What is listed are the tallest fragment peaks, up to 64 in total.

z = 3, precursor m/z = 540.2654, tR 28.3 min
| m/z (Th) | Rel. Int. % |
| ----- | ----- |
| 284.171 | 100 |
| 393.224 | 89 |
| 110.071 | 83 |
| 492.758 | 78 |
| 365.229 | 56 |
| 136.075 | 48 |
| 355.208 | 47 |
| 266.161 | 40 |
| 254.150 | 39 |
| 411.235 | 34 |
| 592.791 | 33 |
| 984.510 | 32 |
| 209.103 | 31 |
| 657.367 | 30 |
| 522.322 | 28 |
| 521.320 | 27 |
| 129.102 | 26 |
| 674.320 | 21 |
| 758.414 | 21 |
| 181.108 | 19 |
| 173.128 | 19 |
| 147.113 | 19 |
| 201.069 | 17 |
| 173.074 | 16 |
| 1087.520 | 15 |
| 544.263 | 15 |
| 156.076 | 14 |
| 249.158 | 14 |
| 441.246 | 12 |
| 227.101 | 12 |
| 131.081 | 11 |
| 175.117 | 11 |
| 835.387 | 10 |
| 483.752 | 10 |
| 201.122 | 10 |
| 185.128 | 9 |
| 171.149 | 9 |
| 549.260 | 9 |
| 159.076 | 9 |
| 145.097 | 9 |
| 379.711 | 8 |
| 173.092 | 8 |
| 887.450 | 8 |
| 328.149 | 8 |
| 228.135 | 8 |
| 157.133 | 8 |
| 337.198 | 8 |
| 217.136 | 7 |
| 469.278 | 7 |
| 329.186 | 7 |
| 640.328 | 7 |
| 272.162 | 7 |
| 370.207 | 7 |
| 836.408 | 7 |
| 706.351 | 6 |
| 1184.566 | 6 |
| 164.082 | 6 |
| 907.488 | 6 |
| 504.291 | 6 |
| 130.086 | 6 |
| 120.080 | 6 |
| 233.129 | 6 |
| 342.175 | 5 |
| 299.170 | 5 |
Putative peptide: ASLYPCPETPQERK
Match confidence: 99%
Competing matches: none close
Chemical formula: C70H111N19O23S
Mass error: -4.8 ppm
Explained intensity: 35%
Bond coverage: 9 of 13
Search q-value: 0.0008
Stretches of unproven order: A1-S2, P10-R13
Fragment annotation: 129.102 (y1-18) | 130.086 (y1-17) | 131.081 (a2) | 136.075 (immonium Y) | 147.113 (y1) | 159.076 (b2) | 254.150 (b3-18) | 272.162 (b3) | 328.149 (PET internal) | 329.186 (y5^2) | 379.711 (y6^2) | 483.752 (y8-18^2) | 492.758 (y8^2) | 544.263 (y9^2) | 592.791 (y10^2) | 657.367 (y5) | 674.320 (y11^2) | 758.414 (y6) | 887.450 (y7) | 984.510 (y8) | 1087.520 (y9) | 1184.566 (y10)

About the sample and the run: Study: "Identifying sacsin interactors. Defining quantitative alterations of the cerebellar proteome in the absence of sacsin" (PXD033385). The study covers Homo sapiens and Mus musculus. Conditions of this sample: strain: C57BL/6; material: cerebellum; genotype: wild type; extract: whole tissue lysate (8 M urea); method: Orbitrap Exploris 480. The protein sample was treated with trypsin for digestion. MS2 fragmentation method: HCD.